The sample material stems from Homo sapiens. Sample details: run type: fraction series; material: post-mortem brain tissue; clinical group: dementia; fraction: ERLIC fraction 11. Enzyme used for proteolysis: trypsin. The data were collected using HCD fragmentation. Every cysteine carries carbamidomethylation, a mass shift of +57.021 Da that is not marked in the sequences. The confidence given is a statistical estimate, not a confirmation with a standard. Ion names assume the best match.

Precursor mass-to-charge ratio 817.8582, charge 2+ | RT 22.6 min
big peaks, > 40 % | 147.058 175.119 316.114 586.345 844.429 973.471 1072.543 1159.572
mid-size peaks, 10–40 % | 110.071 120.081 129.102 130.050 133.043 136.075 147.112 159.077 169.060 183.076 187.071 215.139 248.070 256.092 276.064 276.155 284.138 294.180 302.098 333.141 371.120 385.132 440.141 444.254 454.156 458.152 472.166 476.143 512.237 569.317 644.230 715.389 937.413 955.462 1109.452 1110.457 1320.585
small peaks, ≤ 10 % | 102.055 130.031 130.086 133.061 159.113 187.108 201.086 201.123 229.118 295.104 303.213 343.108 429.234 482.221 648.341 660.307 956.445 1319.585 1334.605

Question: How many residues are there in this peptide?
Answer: It has 13 residues.

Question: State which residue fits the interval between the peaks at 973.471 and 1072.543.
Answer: Spacing 99.072 -> valine (V), residue mass 99.068.

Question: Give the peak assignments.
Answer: 175.119 is y_1 | 303.213 is y_2 | 586.345 is y_4 | 715.389 is y_5 | 844.429 is y_6 | 973.471 is y_7 | 1072.543 is y_8 | 1159.572 is y_9 | 660.307 is y_10²⁺ | 130.050 is b_1 | 201.086 is b_2 | 316.114 is b_3 | 476.143 is b_4 | 569.317 is y_4-NH3 | 955.462 is y_7-H2O | 956.445 is y_7-NH3 | 183.076 is b_2-H2O | 644.230 is b_6-H2O | 102.055 is a_1 | 159.077 is internal AD-CO | 159.113 is internal SV-CO | 187.071 is internal AD | 187.108 is internal SV | 201.123 is internal VE-CO | 229.118 is internal VE | 248.070 is internal CS | 276.064 is internal DC | 284.138 is internal PW | 133.043 is Imm-C(cam)

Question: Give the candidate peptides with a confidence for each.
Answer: (ac)-SADCSVEEEPWKR, 0.99

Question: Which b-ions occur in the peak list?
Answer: b1, b2, b3 and b4.

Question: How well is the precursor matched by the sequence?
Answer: Theory gives m/z 817.8594; the error is then -1.5 ppm.

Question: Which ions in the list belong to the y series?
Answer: y1, y2, y4, y5, y6, y7, y8, y9 and y10.